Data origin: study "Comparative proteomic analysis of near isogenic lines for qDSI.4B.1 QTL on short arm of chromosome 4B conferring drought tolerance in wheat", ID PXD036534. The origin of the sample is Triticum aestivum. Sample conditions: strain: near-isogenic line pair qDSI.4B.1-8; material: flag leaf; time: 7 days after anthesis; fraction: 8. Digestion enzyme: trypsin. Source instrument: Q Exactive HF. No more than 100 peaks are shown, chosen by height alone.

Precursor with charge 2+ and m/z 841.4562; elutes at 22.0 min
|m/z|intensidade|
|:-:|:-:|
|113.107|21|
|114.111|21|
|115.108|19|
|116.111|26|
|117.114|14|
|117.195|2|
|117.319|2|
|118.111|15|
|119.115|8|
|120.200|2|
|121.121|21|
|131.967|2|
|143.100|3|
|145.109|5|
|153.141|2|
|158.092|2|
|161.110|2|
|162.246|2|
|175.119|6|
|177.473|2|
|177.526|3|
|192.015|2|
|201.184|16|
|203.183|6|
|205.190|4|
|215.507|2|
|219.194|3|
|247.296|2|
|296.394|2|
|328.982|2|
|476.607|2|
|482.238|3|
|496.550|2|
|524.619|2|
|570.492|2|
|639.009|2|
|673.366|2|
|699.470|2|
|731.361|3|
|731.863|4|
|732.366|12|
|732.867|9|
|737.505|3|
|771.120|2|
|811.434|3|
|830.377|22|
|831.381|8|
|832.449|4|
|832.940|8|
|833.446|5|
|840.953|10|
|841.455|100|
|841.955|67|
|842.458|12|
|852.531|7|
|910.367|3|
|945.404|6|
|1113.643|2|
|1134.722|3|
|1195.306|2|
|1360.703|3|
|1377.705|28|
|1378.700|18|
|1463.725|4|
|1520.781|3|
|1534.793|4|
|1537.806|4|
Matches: {"(+304.21)-K(+304.21)DFNSYGSR": 0.99}
Modifications: an iTRAQ 8-plex tag on the N-terminus and an iTRAQ 8-plex tag on K1 | Molecular formula: C60[13C]14H116N20[15N]2O22 | Theoretical neutral mass: 1680.9045 Da | Precursor error: -3.9 ppm | Explained intensity: 68% | Bonds covered: 5 of 8 | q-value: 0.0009 | Observed mass: 1680.898 Da
Explained peaks: 175.119 is y1 +R | 482.238 is y4 +YGS | 830.377 is y7 +FNS | 945.404 is y8 +D | 737.505 is b1 +(+304.21)-K(+304.21) | 852.531 is b2 +D | 1113.643 is b4 +FN | 158.092 is y1-NH3 | 673.366 is b6-H2O++ | 832.449 is p-H2O++ | 832.940 is p-NH3++ | 841.455 is p++ | 113.107 is reporter | 114.111 is reporter | 115.108 is reporter | 116.111 is reporter | 117.114 is reporter | 118.111 is reporter | 119.115 is reporter | 121.121 is reporter | 831.381 is y7 iso1 | 833.446 is p-NH3++ iso1 | 841.955 is p++ iso1 | 842.458 is p++ iso2